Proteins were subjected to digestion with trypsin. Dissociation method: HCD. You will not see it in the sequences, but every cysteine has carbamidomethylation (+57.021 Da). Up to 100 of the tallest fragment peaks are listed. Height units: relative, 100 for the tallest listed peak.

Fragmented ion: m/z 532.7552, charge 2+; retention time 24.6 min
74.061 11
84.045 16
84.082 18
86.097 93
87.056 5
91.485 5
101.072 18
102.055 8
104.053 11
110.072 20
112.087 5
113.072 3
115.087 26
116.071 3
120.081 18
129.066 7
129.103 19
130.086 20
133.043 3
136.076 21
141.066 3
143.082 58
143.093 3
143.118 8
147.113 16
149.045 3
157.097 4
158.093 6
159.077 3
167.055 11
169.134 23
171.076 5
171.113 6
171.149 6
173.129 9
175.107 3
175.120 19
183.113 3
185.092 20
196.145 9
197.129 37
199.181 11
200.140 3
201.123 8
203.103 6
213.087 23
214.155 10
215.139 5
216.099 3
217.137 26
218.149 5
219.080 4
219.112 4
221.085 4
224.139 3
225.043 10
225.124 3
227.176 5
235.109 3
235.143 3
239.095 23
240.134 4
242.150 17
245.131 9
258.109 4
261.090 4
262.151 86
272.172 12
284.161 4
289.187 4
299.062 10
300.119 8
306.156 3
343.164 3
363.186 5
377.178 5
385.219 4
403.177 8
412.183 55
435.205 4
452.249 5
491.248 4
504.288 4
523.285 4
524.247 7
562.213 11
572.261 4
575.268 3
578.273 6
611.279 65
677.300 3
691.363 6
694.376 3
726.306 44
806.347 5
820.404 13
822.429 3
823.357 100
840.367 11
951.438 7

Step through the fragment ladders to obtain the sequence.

With a charge of 2+, the precursor at m/z 532.7552 amounts to 1063.496 Da as a neutral molecule.

Start at 19.018 (water plus a proton) and follow the y series from the C-terminus:
y1 175.120: +156.102 = R
y2 262.151: +87.031 = S
y3 377.178: +115.027 = D
y4 524.247: +147.069 = F
y5 611.279: +87.032 = S
y6 726.306: +115.027 = D
y7 823.357: +97.051 = P
From the final y ion to the whole peptide (MH+): 241.15 = a gap, perhaps L/I + Q

b ions: N-terminus first, starting mass one proton (1.007):
b2 143.082: +142.075 = possibly A + A
b3 242.150: +99.068 = V

These steps get as far as (142.075 Da)VPDSFDSR, leaving the gaps open.

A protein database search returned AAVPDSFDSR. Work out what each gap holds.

142.075 Da is AA, whose residues add up to 142.074.
Whole peptide: calculated 1063.493 Da, measured 1063.496.

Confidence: 0.99
Fragment assignments: {"112.087": "Imm-R-17", "115.087": "a2", "120.081": "Imm-F", "143.082": "b2", "143.118": "AV-28 internal", "158.093": "y1-17", "169.134": "VP-28 internal", "171.113": "AV internal", "175.120": "y1", "185.092": "PD-28 internal", "197.129": "VP internal", "213.087": "PD internal", "214.155": "a3", "224.139": "b3-18", "235.109": "SF internal", "242.150": "b3", "262.151": "y2", "300.119": "PDS internal", "377.178": "y3", "403.177": "y7-18(2+)", "412.183": "y7(2+)", "524.247": "y4", "562.213": "PDSFD internal", "611.279": "y5", "726.306": "y6", "823.357": "y7"}